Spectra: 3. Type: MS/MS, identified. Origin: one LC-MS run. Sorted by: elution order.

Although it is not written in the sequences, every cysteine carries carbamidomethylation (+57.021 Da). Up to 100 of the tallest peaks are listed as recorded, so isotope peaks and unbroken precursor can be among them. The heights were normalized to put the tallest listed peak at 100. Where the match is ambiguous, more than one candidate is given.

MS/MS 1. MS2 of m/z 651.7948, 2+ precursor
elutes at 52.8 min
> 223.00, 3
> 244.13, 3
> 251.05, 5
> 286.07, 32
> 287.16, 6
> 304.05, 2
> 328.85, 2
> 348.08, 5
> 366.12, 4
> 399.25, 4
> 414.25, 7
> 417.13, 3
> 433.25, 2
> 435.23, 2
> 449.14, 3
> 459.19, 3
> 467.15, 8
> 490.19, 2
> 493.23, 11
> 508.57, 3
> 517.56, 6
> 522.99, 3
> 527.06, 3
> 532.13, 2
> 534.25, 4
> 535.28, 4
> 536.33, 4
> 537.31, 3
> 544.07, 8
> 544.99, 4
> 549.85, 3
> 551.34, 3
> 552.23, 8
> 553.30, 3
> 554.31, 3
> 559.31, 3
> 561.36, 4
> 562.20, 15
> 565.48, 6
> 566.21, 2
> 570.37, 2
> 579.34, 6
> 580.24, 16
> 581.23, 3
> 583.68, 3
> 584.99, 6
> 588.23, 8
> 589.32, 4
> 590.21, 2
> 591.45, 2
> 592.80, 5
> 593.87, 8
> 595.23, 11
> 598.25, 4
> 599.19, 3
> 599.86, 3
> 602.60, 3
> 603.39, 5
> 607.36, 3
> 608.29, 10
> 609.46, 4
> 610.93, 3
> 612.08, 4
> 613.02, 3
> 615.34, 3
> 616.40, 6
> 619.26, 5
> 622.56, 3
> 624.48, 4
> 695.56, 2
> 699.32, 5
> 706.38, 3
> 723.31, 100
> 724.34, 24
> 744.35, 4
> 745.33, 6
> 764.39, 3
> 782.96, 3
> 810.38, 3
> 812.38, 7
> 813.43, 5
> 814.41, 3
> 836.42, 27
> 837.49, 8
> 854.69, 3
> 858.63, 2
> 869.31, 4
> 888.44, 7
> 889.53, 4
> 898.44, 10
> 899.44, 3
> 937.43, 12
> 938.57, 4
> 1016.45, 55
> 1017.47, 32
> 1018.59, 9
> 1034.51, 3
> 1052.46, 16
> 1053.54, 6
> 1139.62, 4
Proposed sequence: YSDTLN[Deamidated]DFQAK (confidence 0.99)
Molecular formula: C57H83N13O22
Theoretical neutral mass: 1301.5776 Da
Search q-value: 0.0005
From protein: 5'-nucleotidase (ushA, Q5ZZQ6)
Labelled peaks:
  223.00 a2
  251.05 b2
  348.08 b3-H2O
  366.12 b3
  449.14 b4-H2O
  467.15 b4
  493.23 y4
  562.20 b5-H2O
  580.24 b5
  581.23 b5 13C
  608.29 y5
  609.46 y5 13C
  723.31 y6
  724.34 y6 13C
  810.38 b7
  836.42 y7
  837.49 y7 13C
  937.43 y8
  938.57 y8 13C
  1034.51 y9-H2O
  1052.46 y9
  1053.54 y9 13C

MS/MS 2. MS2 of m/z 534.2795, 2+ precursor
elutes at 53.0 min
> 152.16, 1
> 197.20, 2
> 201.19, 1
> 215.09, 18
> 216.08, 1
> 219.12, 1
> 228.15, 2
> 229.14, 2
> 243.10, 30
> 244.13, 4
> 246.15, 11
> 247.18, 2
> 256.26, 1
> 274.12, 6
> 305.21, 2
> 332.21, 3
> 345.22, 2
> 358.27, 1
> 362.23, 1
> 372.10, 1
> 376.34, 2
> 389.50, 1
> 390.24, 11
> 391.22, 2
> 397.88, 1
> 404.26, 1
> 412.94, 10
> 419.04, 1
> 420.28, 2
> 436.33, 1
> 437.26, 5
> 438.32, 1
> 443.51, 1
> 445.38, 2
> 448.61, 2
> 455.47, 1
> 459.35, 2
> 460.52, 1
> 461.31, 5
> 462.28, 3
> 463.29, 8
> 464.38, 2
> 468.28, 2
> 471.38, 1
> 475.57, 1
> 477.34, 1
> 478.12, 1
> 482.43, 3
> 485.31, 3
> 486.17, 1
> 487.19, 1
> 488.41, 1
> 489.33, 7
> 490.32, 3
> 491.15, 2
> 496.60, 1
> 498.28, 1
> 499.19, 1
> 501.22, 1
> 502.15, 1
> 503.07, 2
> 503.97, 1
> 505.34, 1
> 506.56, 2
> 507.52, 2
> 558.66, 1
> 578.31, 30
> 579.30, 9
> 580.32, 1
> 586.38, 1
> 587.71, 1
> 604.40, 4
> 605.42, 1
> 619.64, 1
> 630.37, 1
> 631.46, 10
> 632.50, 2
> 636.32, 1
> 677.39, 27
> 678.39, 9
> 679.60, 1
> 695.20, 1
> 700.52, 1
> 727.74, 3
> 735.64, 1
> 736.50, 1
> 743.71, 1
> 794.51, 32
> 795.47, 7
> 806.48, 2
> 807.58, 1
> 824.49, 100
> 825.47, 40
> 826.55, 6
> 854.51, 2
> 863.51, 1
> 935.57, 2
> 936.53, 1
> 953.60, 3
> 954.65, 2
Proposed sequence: LEFVDSATGK at M+1 (confidence 0.99)
Molecular formula: C47H75N11O17
Theoretical neutral mass: 1065.5342 Da
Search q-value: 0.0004
From protein: glycine--tRNA ligase (glyS, Q601Z0)
Labelled peaks:
  215.09 a2
  243.10 b2
  390.24 b3
  391.22 b3 13C
  412.94 y8++
  461.31 a4
  463.29 y5
  464.38 y5 13C
  489.33 b4
  490.32 b4 13C
  578.31 y6
  579.30 y6 13C
  604.40 b5
  605.42 b5 13C
  677.39 y7
  678.39 y7 13C
  824.49 y8
  825.47 y8 13C
  935.57 y9-H2O
  936.53 y9-H2O 13C
  953.60 y9
  954.65 y9 13C

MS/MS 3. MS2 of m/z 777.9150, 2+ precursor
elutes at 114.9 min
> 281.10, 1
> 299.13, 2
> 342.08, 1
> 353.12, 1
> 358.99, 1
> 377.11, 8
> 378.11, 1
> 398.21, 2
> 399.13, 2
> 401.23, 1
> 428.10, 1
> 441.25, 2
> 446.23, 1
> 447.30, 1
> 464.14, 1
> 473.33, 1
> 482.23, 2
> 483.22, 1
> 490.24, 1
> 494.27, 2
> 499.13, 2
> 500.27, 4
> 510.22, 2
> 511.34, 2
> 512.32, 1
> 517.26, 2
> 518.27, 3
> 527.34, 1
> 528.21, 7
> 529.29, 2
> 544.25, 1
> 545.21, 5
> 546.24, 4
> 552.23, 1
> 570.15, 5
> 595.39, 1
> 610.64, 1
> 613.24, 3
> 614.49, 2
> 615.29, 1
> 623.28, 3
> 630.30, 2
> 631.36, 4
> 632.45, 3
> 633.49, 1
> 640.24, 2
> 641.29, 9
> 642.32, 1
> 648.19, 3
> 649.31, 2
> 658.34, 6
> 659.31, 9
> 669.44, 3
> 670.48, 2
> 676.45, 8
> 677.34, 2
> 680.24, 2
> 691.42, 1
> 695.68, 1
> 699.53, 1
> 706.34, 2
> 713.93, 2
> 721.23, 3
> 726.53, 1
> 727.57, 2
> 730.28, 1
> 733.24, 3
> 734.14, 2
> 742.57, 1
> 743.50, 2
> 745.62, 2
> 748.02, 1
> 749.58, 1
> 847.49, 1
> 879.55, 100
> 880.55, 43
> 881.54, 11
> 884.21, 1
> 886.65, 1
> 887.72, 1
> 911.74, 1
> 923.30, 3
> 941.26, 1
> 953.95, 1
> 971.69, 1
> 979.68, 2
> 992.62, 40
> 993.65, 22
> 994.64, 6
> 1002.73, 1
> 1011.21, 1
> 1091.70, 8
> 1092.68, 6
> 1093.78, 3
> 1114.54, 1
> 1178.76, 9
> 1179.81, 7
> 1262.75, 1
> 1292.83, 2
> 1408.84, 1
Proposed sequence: FN[Deamidated]NSVIPIVEFFK (confidence 0.90); or FNN[Deamidated]SVIPIVEFFK (confidence 0.10)
The doubt is over which residue is modified.
Molecular formula: C76H111N15O20
Theoretical neutral mass: 1553.8130 Da
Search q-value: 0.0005
From protein: Adenylate kinase (adk, Q601J4)
Labelled peaks under the best match:
  377.11 b3
  378.11 b3 13C
  545.21 b5-H2O
  658.34 b6-H2O
  659.31 b6-NH3
  669.44 y5
  676.45 b6
  677.34 b6 13C
  879.55 y7
  880.55 y7 13C
  992.62 y8
  993.65 y8 13C
  1091.70 y9
  1092.68 y9 13C
  1178.76 y10
  1179.81 y10 13C

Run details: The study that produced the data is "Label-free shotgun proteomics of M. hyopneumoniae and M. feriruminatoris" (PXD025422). The study's record names Mesomycoplasma hyopneumoniae 232 and Mycoplasma feriruminatoris. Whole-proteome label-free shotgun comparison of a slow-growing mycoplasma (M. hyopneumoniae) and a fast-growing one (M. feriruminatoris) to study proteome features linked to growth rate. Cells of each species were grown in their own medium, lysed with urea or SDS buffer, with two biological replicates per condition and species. The sample: strain: 232; material: cells; medium: Hayflick medium without glucose with 0.5% sodium pyruvate; time: 48 h growth. Proteolysis: trypsin. Setup: LTQ Orbitrap Velos, CID. Low-resolution MS/MS; allow 0.5 m/z on fragment masses.